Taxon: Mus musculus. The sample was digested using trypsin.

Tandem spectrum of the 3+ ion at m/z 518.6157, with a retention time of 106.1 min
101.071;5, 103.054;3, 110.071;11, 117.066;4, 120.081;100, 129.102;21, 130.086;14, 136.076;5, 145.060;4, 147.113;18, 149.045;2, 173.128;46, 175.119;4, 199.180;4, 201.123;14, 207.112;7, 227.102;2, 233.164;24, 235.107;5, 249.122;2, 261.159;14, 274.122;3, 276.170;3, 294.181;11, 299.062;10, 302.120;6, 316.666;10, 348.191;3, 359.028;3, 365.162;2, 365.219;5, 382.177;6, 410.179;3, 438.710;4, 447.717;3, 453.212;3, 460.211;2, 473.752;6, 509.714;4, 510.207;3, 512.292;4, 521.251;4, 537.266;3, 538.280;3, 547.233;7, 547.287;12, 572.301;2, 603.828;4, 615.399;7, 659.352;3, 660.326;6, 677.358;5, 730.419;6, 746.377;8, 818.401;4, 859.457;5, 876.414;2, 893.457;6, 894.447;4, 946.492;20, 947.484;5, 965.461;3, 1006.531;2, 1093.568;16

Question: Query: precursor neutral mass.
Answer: Taking the proton mass 1.00728 off the m/z and then multiplying by 3 gives 1552.825 Da.

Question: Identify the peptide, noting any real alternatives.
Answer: SLFLFSEDNVVRK, 99%

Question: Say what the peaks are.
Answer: imm(F) (120.081) | y1-H2O (129.102) | y1-NH3 (130.086) | y1 (147.113) | a2 (173.128) | b2 (201.123) | int. FS-CO (207.112) | int. LF-CO (233.164) | int. FS (235.107) | int. LF (261.159) | b3 (348.191) | y8++ (473.752) | y9-H2O++ (538.280) | y9++ (547.287) | y10++ (603.828) | y5 (615.399) | y11++ (677.358) | y6 (730.419) | y7 (859.457) | y8 (946.492) | y9 (1093.568)